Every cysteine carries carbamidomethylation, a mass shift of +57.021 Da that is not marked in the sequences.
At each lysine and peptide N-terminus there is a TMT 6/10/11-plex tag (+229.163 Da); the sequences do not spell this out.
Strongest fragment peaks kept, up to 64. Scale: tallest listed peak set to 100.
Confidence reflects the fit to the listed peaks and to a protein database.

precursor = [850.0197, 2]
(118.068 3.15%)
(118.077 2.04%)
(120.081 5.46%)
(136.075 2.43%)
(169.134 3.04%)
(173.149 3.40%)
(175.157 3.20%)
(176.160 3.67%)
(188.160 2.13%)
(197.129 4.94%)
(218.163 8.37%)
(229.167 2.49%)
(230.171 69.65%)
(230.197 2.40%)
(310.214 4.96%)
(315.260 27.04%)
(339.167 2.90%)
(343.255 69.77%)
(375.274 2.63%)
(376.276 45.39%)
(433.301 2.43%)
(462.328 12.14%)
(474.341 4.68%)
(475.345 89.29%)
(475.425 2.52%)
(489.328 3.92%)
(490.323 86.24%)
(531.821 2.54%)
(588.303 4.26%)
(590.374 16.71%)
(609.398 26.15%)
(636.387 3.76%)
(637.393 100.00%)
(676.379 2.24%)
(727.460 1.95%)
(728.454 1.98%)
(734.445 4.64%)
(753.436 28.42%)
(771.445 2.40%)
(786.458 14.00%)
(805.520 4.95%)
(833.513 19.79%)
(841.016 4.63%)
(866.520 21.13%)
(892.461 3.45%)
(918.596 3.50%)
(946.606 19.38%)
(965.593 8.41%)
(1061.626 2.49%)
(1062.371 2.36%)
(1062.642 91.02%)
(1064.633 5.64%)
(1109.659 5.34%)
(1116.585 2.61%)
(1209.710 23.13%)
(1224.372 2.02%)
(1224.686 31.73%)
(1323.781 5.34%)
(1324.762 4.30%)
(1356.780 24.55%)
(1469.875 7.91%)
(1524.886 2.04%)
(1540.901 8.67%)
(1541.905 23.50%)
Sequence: LFFPVIYDVK [firm]
Modifications: only the fixed ones; Chemical formula: C80[13C]8H133N13[15N]2O18; Calculated mass: 1698.0162 Da; Precursor error: +5.1 ppm; Share of listed intensity explained: 85%; Cleavages seen: 9 of 9; Measured neutral mass: 1698.025 Da
Labelled peaks: 637.39 b3, 1062.64 y7, 475.35 y2, 490.32 b2, 343.26 b1, 230.17 cleaved tag, 376.28 y1, 1224.69 b8, 753.44 y4, 315.26 a1, 609.40 a3, 1356.78 y9, 1209.71 y8, 866.52 y5, 833.51 b5, 946.61 b6, 590.37 y3, 462.33 a2, 965.59 y6, 120.08 immonium F, 1109.66 b7, 310.21 PVI internal, 805.52 a5, 197.13 PV internal, 734.45 b4, 841.02 parent-H2O++, 588.30 PVIYD internal, 169.13 PV-CO internal, 531.82 y7++, 136.08 immonium Y

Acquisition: Material from Rattus norvegicus was analysed. Recorded for this sample: material: adenohypophysis; multiplexed conditions: negative control and GnRH (gonadorelin) treated. Digestion enzyme: trypsin. MS instrument: Q Exactive HF | fragmentation: HCD.